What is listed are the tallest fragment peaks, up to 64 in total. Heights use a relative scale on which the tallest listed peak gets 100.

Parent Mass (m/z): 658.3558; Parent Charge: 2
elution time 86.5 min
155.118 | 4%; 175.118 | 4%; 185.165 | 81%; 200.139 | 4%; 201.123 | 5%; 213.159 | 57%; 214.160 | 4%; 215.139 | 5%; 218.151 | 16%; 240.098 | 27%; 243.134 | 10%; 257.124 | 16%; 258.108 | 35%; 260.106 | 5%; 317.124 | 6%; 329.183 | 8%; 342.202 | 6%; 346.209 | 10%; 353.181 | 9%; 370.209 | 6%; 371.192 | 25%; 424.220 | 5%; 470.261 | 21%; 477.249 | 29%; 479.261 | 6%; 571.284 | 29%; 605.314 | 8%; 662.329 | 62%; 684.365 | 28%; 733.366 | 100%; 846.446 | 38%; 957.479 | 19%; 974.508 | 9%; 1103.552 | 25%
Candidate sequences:
#1 VLEQIAGQMQAK - 99%
Formula: C56H98N16O18S; Calculated mass: 1314.6966 Da; Share of listed intensity explained: 87%; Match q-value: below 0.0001; Measured neutral mass: 1314.697 Da; Order not fixed by the main ion series: V1-L2, G7-Q8, A11-K12
Peak identities: 185.17 [a2], 200.14 [y2-H2O], 201.12 [y2-NH3], 213.16 [b2], 215.14 [internal LE-CO], 218.15 [y2], 240.10 [internal EQ-H2O], 243.13 [internal LE], 257.12 [internal AGQ], 258.11 [internal EQ], 260.11 [internal QM], 329.18 [y3-NH3], 342.20 [b3], 346.21 [y3], 353.18 [internal LEQ-H2O], 370.21 [internal QIAG], 371.19 [internal LEQ], 470.26 [b4], 477.25 [y4], 662.33 [y6], 733.37 [y7], 846.45 [y8], 957.48 [y9-NH3], 974.51 [y9], 1103.55 [y10]

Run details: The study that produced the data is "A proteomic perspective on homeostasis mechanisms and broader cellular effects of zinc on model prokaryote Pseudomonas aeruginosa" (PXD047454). Material from Pseudomonas aeruginosa PAO1 was analysed. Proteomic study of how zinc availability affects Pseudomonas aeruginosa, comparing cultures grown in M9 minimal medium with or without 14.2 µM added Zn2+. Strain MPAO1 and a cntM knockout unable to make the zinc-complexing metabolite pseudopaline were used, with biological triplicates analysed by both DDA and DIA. Proteins were digested with trypsin. The mass spectrometer used for acquisition was Q Exactive.